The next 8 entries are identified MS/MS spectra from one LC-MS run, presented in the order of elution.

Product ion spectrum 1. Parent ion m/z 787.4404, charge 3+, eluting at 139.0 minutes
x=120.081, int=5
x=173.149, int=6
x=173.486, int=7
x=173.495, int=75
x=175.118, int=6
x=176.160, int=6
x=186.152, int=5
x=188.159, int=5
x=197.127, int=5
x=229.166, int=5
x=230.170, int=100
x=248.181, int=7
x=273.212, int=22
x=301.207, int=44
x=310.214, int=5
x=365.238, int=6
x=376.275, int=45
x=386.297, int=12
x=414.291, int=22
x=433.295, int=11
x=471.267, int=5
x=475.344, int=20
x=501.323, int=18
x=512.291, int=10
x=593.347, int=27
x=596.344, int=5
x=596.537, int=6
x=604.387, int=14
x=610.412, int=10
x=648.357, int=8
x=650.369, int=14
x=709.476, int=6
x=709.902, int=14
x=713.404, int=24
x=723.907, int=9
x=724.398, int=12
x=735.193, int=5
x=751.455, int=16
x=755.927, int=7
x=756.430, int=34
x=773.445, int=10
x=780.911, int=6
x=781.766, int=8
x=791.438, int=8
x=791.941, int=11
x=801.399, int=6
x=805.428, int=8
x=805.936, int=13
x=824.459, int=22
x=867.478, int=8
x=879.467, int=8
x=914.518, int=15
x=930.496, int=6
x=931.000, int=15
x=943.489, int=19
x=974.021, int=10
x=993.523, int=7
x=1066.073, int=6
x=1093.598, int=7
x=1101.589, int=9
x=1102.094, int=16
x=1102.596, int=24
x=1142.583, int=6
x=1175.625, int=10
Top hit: [+229.1629]-AISPDK[+229.1629]DNFYFEVK[+229.1629] (0.99)
PTMs: a TMT 6/10/11-plex tag on the N-terminus, a TMT 6/10/11-plex tag on K6 and a TMT 6/10/11-plex tag on K14
Bond coverage: 11 of 13
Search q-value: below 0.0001
Order not shown by the fragments: P4-D5, K6-D7
Explained peaks: 376.275 (y1), 475.344 (y2), 604.387 (y3), 751.455 (y4), 914.518 (y5), 1175.625 (y7), 824.459 (y9²⁺), 930.496 (y11²⁺), 974.021 (y12²⁺), 301.207 (b1), 414.291 (b2), 501.323 (b3), 713.404 (b5), 593.347 (b7²⁺), 650.369 (b8²⁺), 723.907 (b9²⁺), 805.428 (b10²⁺), 943.489 (b12²⁺), 273.212 (a1), 386.297 (a2), 781.766 (parent-NH3³⁺), 120.081 (imm. F), 230.170 (tag ion), 805.936 (b10²⁺ M+1)

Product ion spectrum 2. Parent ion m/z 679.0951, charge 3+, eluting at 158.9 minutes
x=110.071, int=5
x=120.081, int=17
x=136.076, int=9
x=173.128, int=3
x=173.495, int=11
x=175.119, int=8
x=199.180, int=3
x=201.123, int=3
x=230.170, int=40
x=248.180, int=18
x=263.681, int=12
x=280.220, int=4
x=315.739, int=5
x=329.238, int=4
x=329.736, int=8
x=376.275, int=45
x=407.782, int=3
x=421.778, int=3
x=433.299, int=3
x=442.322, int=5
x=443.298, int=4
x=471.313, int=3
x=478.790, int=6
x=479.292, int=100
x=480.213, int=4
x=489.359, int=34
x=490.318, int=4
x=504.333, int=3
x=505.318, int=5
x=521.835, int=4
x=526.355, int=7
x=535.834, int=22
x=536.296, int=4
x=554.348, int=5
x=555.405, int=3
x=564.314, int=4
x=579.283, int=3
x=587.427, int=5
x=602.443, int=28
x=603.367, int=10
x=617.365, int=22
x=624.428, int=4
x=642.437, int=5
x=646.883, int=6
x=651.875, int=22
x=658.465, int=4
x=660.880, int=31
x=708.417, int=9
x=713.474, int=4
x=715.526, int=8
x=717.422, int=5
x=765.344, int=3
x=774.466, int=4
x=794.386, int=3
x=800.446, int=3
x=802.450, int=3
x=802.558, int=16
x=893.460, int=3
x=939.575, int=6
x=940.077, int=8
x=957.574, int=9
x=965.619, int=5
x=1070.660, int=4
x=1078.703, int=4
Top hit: [+229.1629]-K[+229.1629]APSDLYSIILK[+229.1629] (0.99)
PTMs: a TMT 6/10/11-plex tag on the N-terminus, a TMT 6/10/11-plex tag on K1 and a TMT 6/10/11-plex tag on K12
Bond coverage: 10 of 11
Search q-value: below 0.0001
Order not shown by the fragments: P3-S4
Explained peaks: 376.275 (y1), 489.359 (y2), 602.443 (y3), 715.526 (y4), 802.558 (y5), 965.619 (y6), 1078.703 (y7), 587.427 (b1), 658.465 (b2), 329.736 (b2²⁺), 421.778 (b4²⁺), 957.574 (b5), 479.292 (b5²⁺), 1070.660 (b6), 535.834 (b6²⁺), 617.365 (b7²⁺), 660.880 (b8²⁺), 717.422 (b9²⁺), 651.875 (b8-H2O²⁺), 708.417 (b9-H2O²⁺), 173.128 (internal-SI-CO), 201.123 (internal-SI), 136.076 (imm. Y), 230.170 (tag ion)

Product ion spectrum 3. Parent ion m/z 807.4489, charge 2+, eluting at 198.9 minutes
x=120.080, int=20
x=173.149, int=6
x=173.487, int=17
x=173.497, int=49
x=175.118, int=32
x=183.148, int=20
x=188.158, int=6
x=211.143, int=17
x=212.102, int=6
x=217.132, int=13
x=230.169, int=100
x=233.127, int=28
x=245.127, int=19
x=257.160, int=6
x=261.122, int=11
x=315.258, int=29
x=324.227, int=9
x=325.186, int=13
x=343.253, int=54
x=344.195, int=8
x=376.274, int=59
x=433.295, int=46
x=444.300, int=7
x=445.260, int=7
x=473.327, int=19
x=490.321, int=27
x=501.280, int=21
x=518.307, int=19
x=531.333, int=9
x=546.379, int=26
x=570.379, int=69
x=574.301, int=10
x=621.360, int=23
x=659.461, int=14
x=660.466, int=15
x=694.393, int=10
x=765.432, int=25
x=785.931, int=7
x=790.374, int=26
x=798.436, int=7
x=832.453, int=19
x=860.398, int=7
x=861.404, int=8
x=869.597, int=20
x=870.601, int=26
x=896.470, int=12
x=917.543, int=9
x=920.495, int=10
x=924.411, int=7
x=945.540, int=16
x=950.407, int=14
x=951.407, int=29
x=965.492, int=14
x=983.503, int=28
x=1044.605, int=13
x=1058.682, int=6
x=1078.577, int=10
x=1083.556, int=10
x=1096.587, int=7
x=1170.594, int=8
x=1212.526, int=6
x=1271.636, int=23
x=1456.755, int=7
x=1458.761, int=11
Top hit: [+229.1629]-LTSYAMSIPFVR (0.99)
PTMs: a TMT 6/10/11-plex tag on the N-terminus
Bond coverage: 9 of 11
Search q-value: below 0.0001
Order not shown by the fragments: P9-V11
Explained peaks: 175.118 (y1), 518.307 (y4), 920.495 (y8), 1083.556 (y9), 1170.594 (y10), 1271.636 (y11), 343.253 (b1), 444.300 (b2), 531.333 (b3), 694.393 (b4), 765.432 (b5), 896.470 (b6), 983.503 (b7), 1096.587 (b8), 257.160 (y2-NH3), 501.280 (y4-NH3), 965.492 (b7-H2O), 1078.577 (b8-H2O), 315.258 (a1), 798.436 (parent-H2O²⁺), 344.195 (internal-PFV), 120.080 (imm. F), 230.169 (tag ion)
Probable co-eluting peptide: [+229.1629]-LFMPNLVPPK[+229.1629] (2+), giving 376.274 (y1), 473.327 (y2), 490.321 (b2), 570.379 (y3), 621.360 (b3), 832.453 (b5), 945.540 (b6), 1044.605 (b7)

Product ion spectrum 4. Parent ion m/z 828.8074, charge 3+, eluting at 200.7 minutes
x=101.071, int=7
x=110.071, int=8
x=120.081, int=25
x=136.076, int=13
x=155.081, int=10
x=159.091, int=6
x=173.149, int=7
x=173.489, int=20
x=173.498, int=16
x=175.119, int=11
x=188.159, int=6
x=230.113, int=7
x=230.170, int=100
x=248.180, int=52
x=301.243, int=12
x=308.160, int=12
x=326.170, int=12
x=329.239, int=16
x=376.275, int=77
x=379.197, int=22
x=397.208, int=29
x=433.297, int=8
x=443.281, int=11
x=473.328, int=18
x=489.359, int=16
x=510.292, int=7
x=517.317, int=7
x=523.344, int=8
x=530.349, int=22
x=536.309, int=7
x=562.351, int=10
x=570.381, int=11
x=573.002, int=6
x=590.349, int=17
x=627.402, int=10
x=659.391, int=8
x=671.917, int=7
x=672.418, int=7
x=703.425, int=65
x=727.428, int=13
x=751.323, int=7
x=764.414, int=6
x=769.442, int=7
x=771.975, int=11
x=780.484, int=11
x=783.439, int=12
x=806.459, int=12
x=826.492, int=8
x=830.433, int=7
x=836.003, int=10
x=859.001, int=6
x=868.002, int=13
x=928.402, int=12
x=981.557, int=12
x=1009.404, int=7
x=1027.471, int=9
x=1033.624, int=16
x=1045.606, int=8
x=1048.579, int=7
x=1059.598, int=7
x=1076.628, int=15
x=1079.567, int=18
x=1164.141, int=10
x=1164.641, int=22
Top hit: [+229.1629]-VNFIFNDK[+229.1629]EIFEGPK[+229.1629] (0.99)
PTMs: a TMT 6/10/11-plex tag on the N-terminus, a TMT 6/10/11-plex tag on K8 and a TMT 6/10/11-plex tag on K15
Bond coverage: 11 of 14
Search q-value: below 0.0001
Order not shown by the fragments: I4-D7
Explained peaks: 376.275 (y1), 473.328 (y2), 530.349 (y3), 659.391 (y4), 806.459 (y5), 1048.579 (y7), 329.239 (b1), 443.281 (b2), 590.349 (b3), 1079.567 (b7), 783.439 (b9²⁺), 301.243 (a1), 562.351 (a3), 120.081 (imm. F), 230.170 (tag ion)

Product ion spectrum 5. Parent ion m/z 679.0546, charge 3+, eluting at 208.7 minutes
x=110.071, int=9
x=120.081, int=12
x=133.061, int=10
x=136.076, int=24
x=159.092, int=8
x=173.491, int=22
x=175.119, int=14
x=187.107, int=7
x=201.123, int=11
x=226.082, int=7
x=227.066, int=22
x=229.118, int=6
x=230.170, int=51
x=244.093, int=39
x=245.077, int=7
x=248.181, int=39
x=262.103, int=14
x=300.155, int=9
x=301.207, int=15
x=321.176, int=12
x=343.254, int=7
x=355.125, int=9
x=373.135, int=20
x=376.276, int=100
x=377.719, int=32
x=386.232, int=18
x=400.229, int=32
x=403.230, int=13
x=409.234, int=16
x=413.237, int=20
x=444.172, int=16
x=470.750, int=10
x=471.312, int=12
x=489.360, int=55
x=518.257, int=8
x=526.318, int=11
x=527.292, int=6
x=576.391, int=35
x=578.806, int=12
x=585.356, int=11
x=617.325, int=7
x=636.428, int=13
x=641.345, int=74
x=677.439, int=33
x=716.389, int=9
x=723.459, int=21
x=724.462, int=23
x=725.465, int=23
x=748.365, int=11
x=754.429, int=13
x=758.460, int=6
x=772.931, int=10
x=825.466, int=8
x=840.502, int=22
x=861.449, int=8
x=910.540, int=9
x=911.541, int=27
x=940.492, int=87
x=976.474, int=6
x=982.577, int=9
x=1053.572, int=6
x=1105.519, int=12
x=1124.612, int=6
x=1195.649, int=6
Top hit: [+229.1629]-APQDLADLAAYTSLK[+229.1629] (0.99)
PTMs: a TMT 6/10/11-plex tag on the N-terminus and a TMT 6/10/11-plex tag on K15
Bond coverage: 13 of 14
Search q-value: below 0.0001
Order not shown by the fragments: P2-Q3
Explained peaks: 376.276 (y1), 489.360 (y2), 576.391 (y3), 677.439 (y4), 840.502 (y5), 911.541 (y6), 982.577 (y7), 301.207 (b1), 526.318 (b3), 641.345 (b4), 754.429 (b5), 825.466 (b6), 940.492 (b7), 1053.572 (b8), 1124.612 (b9), 1195.649 (b10), 201.123 (internal-SL), 229.118 (internal-DL), 244.093 (internal-QD), 300.155 (internal-DLA), 413.237 (internal-LADL), 136.076 (imm. Y), 230.170 (tag ion)

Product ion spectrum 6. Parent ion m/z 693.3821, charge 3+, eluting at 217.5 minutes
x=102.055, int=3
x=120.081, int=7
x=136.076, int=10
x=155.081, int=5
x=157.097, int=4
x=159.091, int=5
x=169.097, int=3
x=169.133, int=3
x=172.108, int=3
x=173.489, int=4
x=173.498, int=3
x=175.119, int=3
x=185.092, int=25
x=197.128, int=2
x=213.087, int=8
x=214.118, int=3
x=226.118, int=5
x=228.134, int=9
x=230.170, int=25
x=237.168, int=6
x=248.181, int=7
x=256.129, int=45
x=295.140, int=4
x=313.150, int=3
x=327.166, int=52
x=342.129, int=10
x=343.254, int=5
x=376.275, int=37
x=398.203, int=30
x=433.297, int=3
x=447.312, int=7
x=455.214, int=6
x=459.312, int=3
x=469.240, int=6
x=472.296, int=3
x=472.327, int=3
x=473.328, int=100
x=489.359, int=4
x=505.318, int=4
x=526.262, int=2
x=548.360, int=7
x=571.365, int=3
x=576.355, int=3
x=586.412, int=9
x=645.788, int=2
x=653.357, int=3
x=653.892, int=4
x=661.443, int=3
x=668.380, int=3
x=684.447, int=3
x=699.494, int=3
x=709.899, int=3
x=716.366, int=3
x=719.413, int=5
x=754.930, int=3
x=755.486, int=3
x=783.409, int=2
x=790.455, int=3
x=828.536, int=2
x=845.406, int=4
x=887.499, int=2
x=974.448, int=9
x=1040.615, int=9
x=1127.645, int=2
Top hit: [+42.0106]-AAAAAAGPGASLSPDELLPK[+229.1629] (0.99)
PTMs: acetylation on the N-terminus and a TMT 6/10/11-plex tag on K20
Bond coverage: 13 of 19
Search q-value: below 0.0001
Order not shown by the fragments: A1-A2, P8-L12, P14-D15
Explained peaks: 376.275 (y1), 473.328 (y2), 237.168 (y2²⁺), 586.412 (y3), 699.494 (y4), 828.536 (y5), 1040.615 (y7), 1127.645 (y8), 185.092 (b2), 256.129 (b3), 327.166 (b4), 398.203 (b5), 469.240 (b6), 526.262 (b7), 719.413 (y12-H2O²⁺), 157.097 (a2), 228.134 (a3), 155.081 (internal-GP), 213.087 (internal-PD), 214.118 (internal-AAA), 226.118 (internal-AGP), 313.150 (internal-PGAS), 342.129 (internal-PDE), 455.214 (internal-PDEL), 102.055 (imm. E), 230.170 (tag ion)

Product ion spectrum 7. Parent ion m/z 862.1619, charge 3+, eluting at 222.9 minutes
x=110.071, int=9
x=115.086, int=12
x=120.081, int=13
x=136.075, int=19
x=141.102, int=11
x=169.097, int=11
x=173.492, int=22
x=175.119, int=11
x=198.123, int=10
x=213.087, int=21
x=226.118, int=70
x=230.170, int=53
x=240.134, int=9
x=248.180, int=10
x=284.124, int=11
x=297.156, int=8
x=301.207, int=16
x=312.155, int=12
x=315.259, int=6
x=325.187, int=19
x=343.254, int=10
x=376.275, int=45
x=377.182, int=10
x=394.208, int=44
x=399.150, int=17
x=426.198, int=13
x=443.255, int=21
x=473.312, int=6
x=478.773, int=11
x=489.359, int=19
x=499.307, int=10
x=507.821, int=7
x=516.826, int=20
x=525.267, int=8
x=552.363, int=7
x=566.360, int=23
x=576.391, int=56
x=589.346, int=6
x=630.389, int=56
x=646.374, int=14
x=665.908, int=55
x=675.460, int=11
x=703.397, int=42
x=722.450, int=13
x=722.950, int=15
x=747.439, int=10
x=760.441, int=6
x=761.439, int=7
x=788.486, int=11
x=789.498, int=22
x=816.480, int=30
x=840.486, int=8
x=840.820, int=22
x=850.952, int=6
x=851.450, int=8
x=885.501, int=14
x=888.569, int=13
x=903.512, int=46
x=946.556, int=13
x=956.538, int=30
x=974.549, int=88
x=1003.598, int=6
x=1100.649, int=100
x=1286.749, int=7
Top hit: [+229.1629]-APTFGISAPQVSVPDVNVSLK[+229.1629] (0.99)
PTMs: a TMT 6/10/11-plex tag on the N-terminus and a TMT 6/10/11-plex tag on K21
Bond coverage: 16 of 20
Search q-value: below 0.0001
Order not shown by the fragments: P2-T3, P9-V11, S12-V13
Explained peaks: 376.275 (y1), 489.359 (y2), 576.391 (y3), 675.460 (y4), 789.498 (y5), 888.569 (y6), 1003.598 (y7), 1100.649 (y8), 1286.749 (y10), 301.207 (b1), 499.307 (b3), 646.374 (b4), 703.397 (b5), 816.480 (b6), 903.512 (b7), 974.549 (b8), 885.501 (b7-H2O), 956.538 (b8-H2O), 788.486 (a6), 946.556 (a8), 141.102 (internal-AP-CO), 169.097 (internal-AP), 198.123 (internal-PQ-CO), 213.087 (internal-PD), 226.118 (internal-PQ), 297.156 (internal-APQ), 312.155 (internal-VPD), 325.187 (internal-PQV), 426.198 (internal-PDVN), 525.267 (internal-PDVNV), 120.081 (imm. F), 230.170 (tag ion)

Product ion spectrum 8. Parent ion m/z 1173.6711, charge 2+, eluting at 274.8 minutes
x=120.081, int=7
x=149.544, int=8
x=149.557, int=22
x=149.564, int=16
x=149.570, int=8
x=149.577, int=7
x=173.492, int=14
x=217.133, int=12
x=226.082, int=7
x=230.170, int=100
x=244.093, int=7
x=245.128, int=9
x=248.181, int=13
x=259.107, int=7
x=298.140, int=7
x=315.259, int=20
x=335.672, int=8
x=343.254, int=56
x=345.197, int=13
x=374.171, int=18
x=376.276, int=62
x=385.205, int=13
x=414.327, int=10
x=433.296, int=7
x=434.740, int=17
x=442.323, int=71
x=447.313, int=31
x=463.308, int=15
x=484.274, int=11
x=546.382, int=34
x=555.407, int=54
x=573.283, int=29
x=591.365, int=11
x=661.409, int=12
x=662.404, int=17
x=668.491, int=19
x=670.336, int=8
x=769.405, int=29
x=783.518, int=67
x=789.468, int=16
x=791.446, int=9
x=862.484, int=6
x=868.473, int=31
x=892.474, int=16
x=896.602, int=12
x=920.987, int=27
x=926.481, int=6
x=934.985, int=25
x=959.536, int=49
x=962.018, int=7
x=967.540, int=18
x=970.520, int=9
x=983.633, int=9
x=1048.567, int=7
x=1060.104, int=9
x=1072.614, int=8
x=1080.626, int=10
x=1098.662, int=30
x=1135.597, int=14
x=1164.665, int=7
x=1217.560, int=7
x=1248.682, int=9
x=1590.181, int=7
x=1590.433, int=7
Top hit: [+229.1629]-LVLLDLSDISC[+57.0215]VQDVAK[+229.1629] (0.99)
PTMs: a TMT 6/10/11-plex tag on the N-terminus, carbamidomethylation on C11 and a TMT 6/10/11-plex tag on K17
Bond coverage: 15 of 16
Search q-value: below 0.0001
Order not shown by the fragments: C11-V12
Explained peaks: 376.276 (y1), 447.313 (y2), 546.382 (y3), 661.409 (y4), 789.468 (y5), 1048.567 (y7), 1135.597 (y8), 1248.682 (y9), 343.254 (b1), 442.323 (b2), 555.407 (b3), 668.491 (b4), 783.518 (b5), 896.602 (b6), 983.633 (b7), 1098.662 (b8), 315.259 (a1), 414.327 (a2), 1164.665 (parent-H2O²⁺), 244.093 (internal-QD), 230.170 (tag ion)

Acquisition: Sample organism: Sus scrofa domesticus. Sample conditions: strain: Large White; material: myocardial tissue. Digest: trypsin. Acquired on Orbitrap Fusion with HCD.